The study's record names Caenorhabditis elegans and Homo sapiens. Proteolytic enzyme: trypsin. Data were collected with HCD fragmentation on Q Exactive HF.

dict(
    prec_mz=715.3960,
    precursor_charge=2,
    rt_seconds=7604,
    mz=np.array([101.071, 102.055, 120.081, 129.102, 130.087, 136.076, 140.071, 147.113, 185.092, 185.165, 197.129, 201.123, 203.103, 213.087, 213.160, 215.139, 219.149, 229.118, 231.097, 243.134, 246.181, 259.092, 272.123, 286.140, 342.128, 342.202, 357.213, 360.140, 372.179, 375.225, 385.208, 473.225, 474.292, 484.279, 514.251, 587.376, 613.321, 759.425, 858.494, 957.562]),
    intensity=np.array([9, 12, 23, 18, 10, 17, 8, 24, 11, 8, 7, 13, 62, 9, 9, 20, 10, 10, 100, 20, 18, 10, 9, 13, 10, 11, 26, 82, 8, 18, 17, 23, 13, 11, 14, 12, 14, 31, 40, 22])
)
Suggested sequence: TEELVVGDIVEVK
Assignment confidence: 99%
Calculated monoisotopic mass: 1428.7712 Da
Backbone bonds with an ion: 10 of 12
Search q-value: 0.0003
Protein: Sodium/potassium-transporting ATPase subunit alpha (eat-6, Q27461)
Location: 160-172
Protein's organism: Caenorhabditis elegans
Fragment assignments:
- 102.055: E immonium
- 129.102: y1-H2O
- 130.087: y1-NH3
- 147.113: y1
- 185.165: internal-LV-CO
- 201.123: internal-DI-CO
- 203.103: a2
- 213.087: b2-H2O
- 213.160: internal-LV
- 215.139: internal-EL-CO
- 229.118: internal-DI
- 231.097: b2
- 243.134: internal-EL
- 246.181: y2
- 259.092: internal-EE
- 272.123: internal-VGD
- 286.140: internal-GDI
- 342.128: b3-H2O
- 342.202: internal-ELV
- 357.213: y3-H2O
- 360.140: b3
- 372.179: internal-EEL
- 375.225: y3
- 385.208: internal-VGDI
- 473.225: b4
- 474.292: y4
- 587.376: y5
- 759.425: y7
- 858.494: y8
- 957.562: y9